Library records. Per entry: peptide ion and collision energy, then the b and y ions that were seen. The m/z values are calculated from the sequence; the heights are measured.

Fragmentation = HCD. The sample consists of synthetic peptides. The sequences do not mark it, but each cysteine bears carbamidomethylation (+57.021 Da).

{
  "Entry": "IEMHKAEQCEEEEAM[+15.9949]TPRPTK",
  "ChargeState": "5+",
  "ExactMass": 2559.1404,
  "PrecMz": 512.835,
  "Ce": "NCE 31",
  "mz": [598.367,459.247,523.769,588.290,243.134,699.415,628.774,423.729,693.295,564.252,484.237,652.811,147.113,350.211,846.450,345.213,511.233,839.408,572.240,710.365,420.208,639.328,967.467,299.687,757.816,917.487,376.504,306.501],
  "i": [999,829,773,578,472,469,404,385,366,333,283,261,259,206,154,133,126,124,123,121,98,96,90,90,84,72,70,49],
  "label": ["y5","y8^2+","y9^2+","y10^2+","b2","y6","b10^2+","y7^2+","b11^2+","b9^2+","b8^2+","y11^2+","y1","y6^2+","y7","y3","b4","b7","b14^3+","b6","b7^2+","b5","b8","y5^2+","b12^2+","y8","b9^3+","y8^3+"]
}

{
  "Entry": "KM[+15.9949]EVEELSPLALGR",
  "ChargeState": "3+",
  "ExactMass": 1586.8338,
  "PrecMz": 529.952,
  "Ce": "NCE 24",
  "mz": [313.703,626.398,762.334,357.219,481.729,416.262,962.450,713.430,875.418,529.346,438.213,345.224,381.671,633.291,232.140,504.249,530.255,826.515,586.797,317.149,622.316,265.176,405.180,175.119,413.761,276.138,955.557,208.634,1243.624,478.282,678.858,1059.503,1172.587],
  "i": [999,743,294,213,213,213,180,179,173,146,81,69,59,52,36,27,26,15,12,10,8,7,6,6,5,4,3,2,1,1,1,1,1],
  "label": ["y6^2+","y6","b6","y7^2+","b8^2+","y4","b8","y7","b7","y5","b7^2+","y3","b6^2+","b5","y2","b4","b9^2+","y8","b10^2+","b5^2+","b11^2+","y5^2+","b3","y1","y8^2+","b2","y9","y4^2+","b11","y9^2+","b12^2+","b9","b10"]
}

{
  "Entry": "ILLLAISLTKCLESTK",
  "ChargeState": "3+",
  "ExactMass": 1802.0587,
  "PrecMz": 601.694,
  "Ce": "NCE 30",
  "mz": [788.953,227.175,732.411,675.869,845.495,1166.609,640.350,583.808,966.492,340.259,865.445,737.350,335.193,1079.577,1279.693,147.113,1350.730,464.235,540.292,248.160,577.319,524.381,433.226],
  "i": [999,699,456,442,249,230,203,154,152,131,107,105,103,84,76,73,66,36,34,22,22,16,12],
  "label": ["y14^2+","b2","y13^2+","y12^2+","y15^2+","y10","y11^2+","y10^2+","y8","b3","y7","y6","y3","y9","y11","y1","y12","y4","y9^2+","y2","y5","b5","y7^2+"]
}

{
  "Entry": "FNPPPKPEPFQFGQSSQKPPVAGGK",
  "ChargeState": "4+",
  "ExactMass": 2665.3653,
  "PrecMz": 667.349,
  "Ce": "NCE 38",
  "mz": [625.367,262.119,528.314,332.193,261.156,620.836,694.370,147.113,313.187,880.460,1055.584,204.134,993.508,968.552,770.074,1240.664,758.399,1387.733,431.261,1057.555,592.325,359.171,484.780,831.934,456.224,264.661],
  "i": [999,307,232,220,179,96,93,93,79,73,70,68,67,59,53,48,45,32,28,28,19,19,18,16,11,11],
  "label": ["y7","b2","y6","y4","y3","y13^2+","y14^2+","y1","y7^2+","y17^2+","y11","y2","y19^2+","y10","y22^3+","y13","y15^2+","y14","y5","y20^2+","y12^2+","b3","y10^2+","y16^2+","b4","y6^2+"]
}

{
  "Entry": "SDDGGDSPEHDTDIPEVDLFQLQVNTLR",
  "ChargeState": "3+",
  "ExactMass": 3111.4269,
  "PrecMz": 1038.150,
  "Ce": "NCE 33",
  "mz": [1441.535,971.563,843.505,730.421,1118.632,1328.451,503.294,602.362,1346.743,175.119,1231.716,1058.550,1445.811,288.203,941.367,836.457,389.251,1671.906,318.093,997.349,834.319,769.797,1574.854,664.729,203.066],
  "i": [999,785,784,717,717,530,387,385,309,235,139,133,125,117,96,90,83,71,61,54,52,51,47,43,34],
  "label": ["b14","y8","y7","y6","y9","b13","y4","y5","y11","y1","y10","y18^2+","y12","y2","b18^2+","y14^2+","y3","y14","b3","b10","b16^2+","b15^2+","y13","b13^2+","b2"]
}

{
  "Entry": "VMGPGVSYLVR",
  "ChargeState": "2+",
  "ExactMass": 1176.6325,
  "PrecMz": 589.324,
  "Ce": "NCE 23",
  "mz": [474.269,947.531,445.758,637.367,539.789,231.116,890.509,288.138,541.280,793.457,550.335,442.212,736.435,175.119,1078.571,274.187,387.271,1003.528,628.312,904.460,385.190,791.376],
  "i": [999,422,322,226,208,198,102,101,86,40,35,28,27,25,24,16,15,8,6,6,4,3],
  "label": ["y9^2+","y9","y8^2+","y5","y10^2+","b2","y8","b3","b6","y7","y4","b5","y6","y1","y10","y2","y3","b10","b7","b9","b4","b8"]
}

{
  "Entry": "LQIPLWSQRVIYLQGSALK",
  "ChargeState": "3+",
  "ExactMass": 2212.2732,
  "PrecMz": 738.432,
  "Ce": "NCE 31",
  "mz": [930.031,242.150,986.573,355.234,824.962,147.113,731.922,879.493,475.287,881.504,260.197,603.346,716.430,331.234,418.266,688.406,1050.602,992.578,749.432,452.287],
  "i": [999,928,273,116,71,53,48,45,44,39,39,33,27,20,19,13,12,10,9,7],
  "label": ["y16^2+","b2","y17^2+","b3","y14^2+","y1","y13^2+","y8","y5","y15^2+","y2","y6","y7","y3","y4","y12^2+","y18^2+","y9","b12^2+","b4"]
}

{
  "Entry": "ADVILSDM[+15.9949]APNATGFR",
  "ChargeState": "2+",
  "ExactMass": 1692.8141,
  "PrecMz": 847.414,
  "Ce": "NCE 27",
  "mz": [1182.521,286.140,762.389,399.224,1295.605,833.426,1095.489,980.462,512.308,648.306,379.209,480.257,704.848,932.439,861.402,175.119,599.340,551.294,591.764,1408.689,714.367,665.337,322.187,548.248,187.071,1214.572,754.382,490.735,1315.620,1143.535],
  "i": [999,851,769,654,503,310,305,200,187,178,169,133,95,78,53,53,52,48,47,42,32,31,27,22,21,20,17,10,9,5],
  "label": ["y11","b3","y7","b4","y12","y8","y10","y9","b5","y12^2+","y3","y4","y13^2+","b9","b8","y1","b6","y5","y11^2+","y13","b7","y6","y2","y10^2+","b2","b12","y14^2+","y9^2+","b13","b11"]
}

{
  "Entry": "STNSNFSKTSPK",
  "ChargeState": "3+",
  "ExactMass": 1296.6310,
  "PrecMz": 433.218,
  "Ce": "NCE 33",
  "mz": [647.372,244.166,498.261,794.441,432.245,147.113,189.087,331.198,908.484,555.283,560.340,454.745,995.516,397.724,324.190,605.807,280.674,303.130],
  "i": [999,993,759,624,600,507,489,474,449,414,312,266,263,254,70,49,43,36],
  "label": ["y6","y2","y9^2+","y7","y4","y1","b2","y3","y8","y10^2+","y5","y8^2+","y9","y7^2+","y6^2+","y11^2+","y5^2+","b3"]
}

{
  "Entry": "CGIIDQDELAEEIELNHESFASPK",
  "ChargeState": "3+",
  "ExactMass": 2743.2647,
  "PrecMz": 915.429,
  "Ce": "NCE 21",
  "mz": [1207.572,1151.030,331.143,907.452,1093.516,444.228,218.059,1029.487,850.910,559.254,971.973,244.166,1129.564,1264.114,815.391,147.113],
  "i": [999,993,919,307,274,274,196,171,99,97,87,79,60,60,49,22],
  "label": ["y21^2+","y20^2+","b3","y16^2+","y19^2+","b4","b2","y18^2+","y15^2+","b5","y17^2+","y2","y10","y22^2+","y14^2+","y1"]
}